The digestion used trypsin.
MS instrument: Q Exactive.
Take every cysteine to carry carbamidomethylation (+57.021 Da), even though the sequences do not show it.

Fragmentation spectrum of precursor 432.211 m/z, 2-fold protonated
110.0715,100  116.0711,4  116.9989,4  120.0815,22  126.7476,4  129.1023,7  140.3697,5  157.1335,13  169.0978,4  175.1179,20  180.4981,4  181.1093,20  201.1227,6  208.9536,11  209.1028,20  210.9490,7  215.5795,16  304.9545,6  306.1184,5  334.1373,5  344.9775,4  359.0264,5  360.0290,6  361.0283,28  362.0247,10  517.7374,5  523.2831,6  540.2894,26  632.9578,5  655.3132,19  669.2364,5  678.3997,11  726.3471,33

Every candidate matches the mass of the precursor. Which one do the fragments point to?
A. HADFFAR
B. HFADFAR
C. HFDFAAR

(A)
Matching the b and y ions to the spectrum gives 5 for A, 2 for B and 2 for C.

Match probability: 99%
Peaks accounted for:
Imm-H: 110.07
Imm-F: 120.08
y1: 175.12
a2: 181.11
b2: 209.10
b3-H2O: 306.12
ADF internal: 334.14
y4: 540.29
y5: 655.31
y6: 726.35